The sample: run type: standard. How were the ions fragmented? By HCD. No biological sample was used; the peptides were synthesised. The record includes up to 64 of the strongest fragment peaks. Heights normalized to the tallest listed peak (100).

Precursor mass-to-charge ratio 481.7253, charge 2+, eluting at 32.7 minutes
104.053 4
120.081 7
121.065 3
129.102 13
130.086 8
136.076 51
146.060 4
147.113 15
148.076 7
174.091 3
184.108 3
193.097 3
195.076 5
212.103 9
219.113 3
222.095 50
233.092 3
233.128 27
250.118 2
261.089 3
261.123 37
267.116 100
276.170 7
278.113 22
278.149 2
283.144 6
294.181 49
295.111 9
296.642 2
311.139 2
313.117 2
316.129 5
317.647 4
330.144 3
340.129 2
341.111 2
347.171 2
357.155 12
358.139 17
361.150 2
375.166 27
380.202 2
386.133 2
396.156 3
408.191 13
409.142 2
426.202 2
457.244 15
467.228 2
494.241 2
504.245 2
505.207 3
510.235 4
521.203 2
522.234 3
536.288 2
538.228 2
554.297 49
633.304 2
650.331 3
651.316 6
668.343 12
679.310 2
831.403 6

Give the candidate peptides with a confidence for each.
MYNPYFK
Probability: 99%
Alternatives: nothing close

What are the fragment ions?
104.05 → imm. M
120.08 → imm. F
129.10 → y1-H2O
130.09 → y1-NH3
136.08 → imm. Y
147.11 → y1
184.11 → NP-CO internal
212.10 → NP internal
233.13 → PY-CO internal
250.12 → YN-CO internal
261.12 → PY internal
267.12 → a2
276.17 → y2-H2O
278.11 → YN internal
283.14 → YF-CO internal
294.18 → y2
295.11 → b2
311.14 → YF internal
375.17 → YNP internal
408.19 → PYF internal
457.24 → y3
522.23 → NPYF internal
536.29 → y4-H2O
538.23 → YNPY internal
554.30 → y4
651.32 → y5-NH3
668.34 → y5
831.40 → y6

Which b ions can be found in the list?
b2.

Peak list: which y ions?
y1, y2, y3, y4, y5 and y6.

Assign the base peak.
What appears at m/z 267.116 is a2, namely the first 2 residues (MY), charge 1+, minus CO.

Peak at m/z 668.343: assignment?
m/z 668.343 = y5; the last 5 residues (NPYFK), charge 1+.